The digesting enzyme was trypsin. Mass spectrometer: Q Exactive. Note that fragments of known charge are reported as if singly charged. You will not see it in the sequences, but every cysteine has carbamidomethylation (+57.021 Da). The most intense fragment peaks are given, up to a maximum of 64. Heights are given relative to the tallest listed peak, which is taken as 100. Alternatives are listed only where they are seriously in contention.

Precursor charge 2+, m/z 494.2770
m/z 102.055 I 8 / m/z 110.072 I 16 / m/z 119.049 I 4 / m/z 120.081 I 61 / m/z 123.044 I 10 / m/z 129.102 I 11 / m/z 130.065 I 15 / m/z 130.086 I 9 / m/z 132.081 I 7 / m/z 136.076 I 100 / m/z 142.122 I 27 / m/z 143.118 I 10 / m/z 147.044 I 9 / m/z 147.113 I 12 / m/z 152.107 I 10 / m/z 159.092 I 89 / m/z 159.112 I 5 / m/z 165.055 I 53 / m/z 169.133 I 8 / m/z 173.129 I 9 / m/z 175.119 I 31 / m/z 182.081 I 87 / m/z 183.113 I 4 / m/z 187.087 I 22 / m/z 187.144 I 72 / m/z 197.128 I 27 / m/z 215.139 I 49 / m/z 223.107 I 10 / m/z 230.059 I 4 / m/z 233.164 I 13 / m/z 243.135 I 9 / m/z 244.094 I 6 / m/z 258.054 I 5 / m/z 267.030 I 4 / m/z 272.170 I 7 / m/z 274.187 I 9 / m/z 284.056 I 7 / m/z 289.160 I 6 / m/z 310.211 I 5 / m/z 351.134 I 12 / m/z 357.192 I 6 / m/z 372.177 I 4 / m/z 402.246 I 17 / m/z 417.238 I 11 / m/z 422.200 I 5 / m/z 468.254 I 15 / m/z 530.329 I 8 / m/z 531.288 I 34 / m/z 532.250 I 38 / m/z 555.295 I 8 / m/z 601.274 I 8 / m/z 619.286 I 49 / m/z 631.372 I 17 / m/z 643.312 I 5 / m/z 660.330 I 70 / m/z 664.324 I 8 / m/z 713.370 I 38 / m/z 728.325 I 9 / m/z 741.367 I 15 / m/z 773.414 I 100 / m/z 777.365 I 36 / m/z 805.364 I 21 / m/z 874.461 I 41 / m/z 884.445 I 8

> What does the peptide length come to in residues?
8 residues in total.

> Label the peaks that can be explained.
175.119,y1+ +R
289.160,y2+ +N
402.246,y3+ +L
531.288,y4+ +E
660.330,y5+ +E
773.414,y6+ +L
874.461,y7+ +T
215.139,b2+ +LT
197.128,b2-H2O+
310.211,b3-H2O+
187.144,a2+
372.177,internal LEE
102.055,E immonium

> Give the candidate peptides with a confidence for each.
#1 LTLEELNR 99%

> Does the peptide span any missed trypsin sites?
No site was missed.

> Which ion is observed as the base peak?
For m/z 773.414, the assignment is y6+: the last 6 residues (LEELNR), charge 1+.

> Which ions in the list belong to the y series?
y1, y2, y3, y4, y5, y6 and y7.